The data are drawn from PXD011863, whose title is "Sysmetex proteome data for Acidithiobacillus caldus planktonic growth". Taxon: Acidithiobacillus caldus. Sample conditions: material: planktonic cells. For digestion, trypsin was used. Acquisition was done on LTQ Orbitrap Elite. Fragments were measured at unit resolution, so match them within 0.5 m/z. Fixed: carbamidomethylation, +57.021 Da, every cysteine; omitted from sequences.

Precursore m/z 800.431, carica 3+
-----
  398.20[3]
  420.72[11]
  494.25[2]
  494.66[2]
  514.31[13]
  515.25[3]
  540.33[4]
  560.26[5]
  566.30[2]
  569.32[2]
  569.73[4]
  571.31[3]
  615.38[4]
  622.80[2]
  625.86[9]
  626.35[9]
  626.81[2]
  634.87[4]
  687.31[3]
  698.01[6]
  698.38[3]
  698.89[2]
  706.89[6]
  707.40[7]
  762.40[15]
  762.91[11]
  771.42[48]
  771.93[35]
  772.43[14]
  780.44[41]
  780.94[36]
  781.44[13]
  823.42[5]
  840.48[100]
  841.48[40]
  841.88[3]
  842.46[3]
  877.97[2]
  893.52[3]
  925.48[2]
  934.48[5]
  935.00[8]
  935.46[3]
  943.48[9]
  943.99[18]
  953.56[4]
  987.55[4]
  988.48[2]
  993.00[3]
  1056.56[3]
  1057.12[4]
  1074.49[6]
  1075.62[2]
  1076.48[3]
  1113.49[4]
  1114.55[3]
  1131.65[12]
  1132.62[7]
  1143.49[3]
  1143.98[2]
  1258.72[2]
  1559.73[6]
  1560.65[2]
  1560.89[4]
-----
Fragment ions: 514.31 y(4), 615.38 y(5) +T, 840.48 y(7) +PQ, 420.72 y(7)^2+, 987.55 y(8) +F, 494.25 y(8)^2+, 1074.49 y(9) +S, 1131.65 y(10) +G, 566.30 y(10)^2+, 622.80 y(11)^2+ +I, 398.20 b(3) +FHL, 953.56 b(8), 634.87 b(11)^2+ +TTI, 706.89 b(13)^2+ +GS, 1559.73 b(14) +F, 780.44 b(14)^2+, 943.48 b(17)^2+ +PQT, 625.86 b(11)-18^2+, 771.42 b(14)-18^2+, 515.25 y(4) iso1, 841.48 y(7) iso1, 988.48 y(8) iso1, 1075.62 y(9) iso1, 1132.62 y(10) iso1, 1560.65 b(14) iso1
Peptide: FHLPLFPTTTIGSFPQTPEIR
Probability correct: 0.99
Molecular formula: C114H171N27O30 | Share of listed intensity explained: 57% | Cleavages seen: 9 of 20 | Source protein: 5-methyltetrahydropteroyltriglutamate--homocysteine methyltransferase (metE, A0A1E7YXM6) | Residues: 450-470 | Measured neutral mass: 2398.271 Da